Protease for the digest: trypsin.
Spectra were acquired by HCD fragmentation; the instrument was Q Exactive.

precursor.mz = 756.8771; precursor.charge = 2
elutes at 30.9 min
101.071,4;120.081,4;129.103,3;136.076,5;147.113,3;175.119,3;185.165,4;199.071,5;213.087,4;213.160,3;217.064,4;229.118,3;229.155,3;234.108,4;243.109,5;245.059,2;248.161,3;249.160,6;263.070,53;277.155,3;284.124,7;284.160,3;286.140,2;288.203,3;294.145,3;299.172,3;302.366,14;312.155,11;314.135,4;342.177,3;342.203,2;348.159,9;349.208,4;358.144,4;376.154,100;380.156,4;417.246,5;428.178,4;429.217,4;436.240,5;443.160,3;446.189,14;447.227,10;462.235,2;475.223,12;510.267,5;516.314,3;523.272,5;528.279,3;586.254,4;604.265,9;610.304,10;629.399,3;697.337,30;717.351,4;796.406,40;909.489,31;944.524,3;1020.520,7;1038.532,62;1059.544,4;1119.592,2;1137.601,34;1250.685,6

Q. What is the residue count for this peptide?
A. 14 amino acid residues.

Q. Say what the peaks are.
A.
y(1)	147.113
y(2)	248.161
y(3)	349.208
y(4)	436.240
y(5)	523.272
y(6)	610.304
y(7)	697.337
y(8)	796.406
y(9)	909.489
y(10)	1038.532
y(11)	1137.601
y(12)	1250.685
b(2)	263.070
b(3)	376.154
b(4)	475.223
b(5)	604.265
b(6)	717.351
y(1)-H2O	129.103
y(10)-H2O	1020.520
y(11)-H2O	1119.592
b(2)-CH4SO	199.071
b(2)-H2O	245.059
b(3)-CH4SO	312.155
b(3)-H2O	358.144
b(5)-H2O	586.254
a(3)	348.159
a(4)	447.227
internal LV-CO	185.165
internal LV	213.160
internal DL	229.118
internal LVE	342.203

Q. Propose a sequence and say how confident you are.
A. M[+15.9949]DLVEIVSSSSTTK
Conf.: 0.99

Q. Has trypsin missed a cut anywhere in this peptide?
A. No, none.

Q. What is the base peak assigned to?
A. m/z 376.154 is due to b(3), that is, the first 3 residues (MDL), charge 1+.

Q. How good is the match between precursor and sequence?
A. The computed m/z is 756.8767; the error is therefore +0.5 ppm.